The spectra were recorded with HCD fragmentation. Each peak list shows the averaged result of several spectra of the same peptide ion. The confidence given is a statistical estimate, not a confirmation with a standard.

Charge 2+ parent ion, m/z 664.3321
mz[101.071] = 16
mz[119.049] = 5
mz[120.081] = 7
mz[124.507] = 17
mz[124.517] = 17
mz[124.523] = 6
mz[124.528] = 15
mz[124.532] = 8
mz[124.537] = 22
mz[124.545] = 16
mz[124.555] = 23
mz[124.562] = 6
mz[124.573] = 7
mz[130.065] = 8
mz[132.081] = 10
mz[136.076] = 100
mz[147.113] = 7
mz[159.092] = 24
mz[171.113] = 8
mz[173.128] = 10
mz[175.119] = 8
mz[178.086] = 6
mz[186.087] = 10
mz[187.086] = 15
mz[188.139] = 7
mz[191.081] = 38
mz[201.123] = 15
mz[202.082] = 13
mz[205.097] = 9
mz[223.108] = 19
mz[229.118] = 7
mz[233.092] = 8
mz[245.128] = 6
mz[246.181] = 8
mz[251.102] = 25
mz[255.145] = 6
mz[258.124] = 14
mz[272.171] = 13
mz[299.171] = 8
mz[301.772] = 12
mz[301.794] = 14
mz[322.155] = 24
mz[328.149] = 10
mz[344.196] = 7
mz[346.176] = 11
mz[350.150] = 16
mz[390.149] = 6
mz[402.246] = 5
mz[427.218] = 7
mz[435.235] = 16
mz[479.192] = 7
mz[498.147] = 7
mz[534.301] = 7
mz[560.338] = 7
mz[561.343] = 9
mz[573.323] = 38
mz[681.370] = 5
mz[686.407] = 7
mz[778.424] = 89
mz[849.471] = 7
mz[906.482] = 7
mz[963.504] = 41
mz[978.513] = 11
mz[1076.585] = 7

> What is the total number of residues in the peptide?
Its length is 10 residues.

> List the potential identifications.
YWEYIPTEVK [confident]

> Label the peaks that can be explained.
147.113: y1
246.181: y2
573.323: y5
686.407: y6
849.471: y7
978.513: y8
350.150: b2
479.192: b3
322.155: a2
328.149: int. PTE
427.218: int. PTEV
136.076: imm(Y)
159.092: imm(W)

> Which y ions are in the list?
y1, y2, y5, y6, y7 and y8.